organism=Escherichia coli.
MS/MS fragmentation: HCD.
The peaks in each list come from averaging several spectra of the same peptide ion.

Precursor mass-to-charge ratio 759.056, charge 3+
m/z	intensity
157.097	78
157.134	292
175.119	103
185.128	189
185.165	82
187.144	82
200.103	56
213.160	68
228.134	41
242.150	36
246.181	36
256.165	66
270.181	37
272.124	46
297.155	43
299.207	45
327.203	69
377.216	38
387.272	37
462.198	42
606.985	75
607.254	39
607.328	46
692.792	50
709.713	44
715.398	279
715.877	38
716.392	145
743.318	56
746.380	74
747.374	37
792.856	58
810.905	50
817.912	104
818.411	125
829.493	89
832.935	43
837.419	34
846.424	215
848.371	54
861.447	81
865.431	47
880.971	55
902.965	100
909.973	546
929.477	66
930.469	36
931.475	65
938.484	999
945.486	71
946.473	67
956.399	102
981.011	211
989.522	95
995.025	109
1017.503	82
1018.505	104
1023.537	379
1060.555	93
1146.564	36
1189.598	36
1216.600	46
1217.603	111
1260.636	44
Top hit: ALAEAGC[Carbamidomethyl]SAVKVGIGPGSIC[Carbamidomethyl]TTR (confidence 0.90)
Mods: carbamidomethylation on C7 and carbamidomethylation on C20
Matched intensity: 11%
Bonds covered: 4 of 22
Source protein: Inosine-5'-monophosphate dehydrogenase (guaB, P0ADG7)
Position in protein: 286-308
Protein's organism: Escherichia coli
Stretches of unproven order: A1-L2, E4-C20
Assigned peaks:
- y1, 175.119
- y3, 377.216
- b2, 185.128
- b3, 256.165
- b19-NH3++, 861.447
- a2, 157.134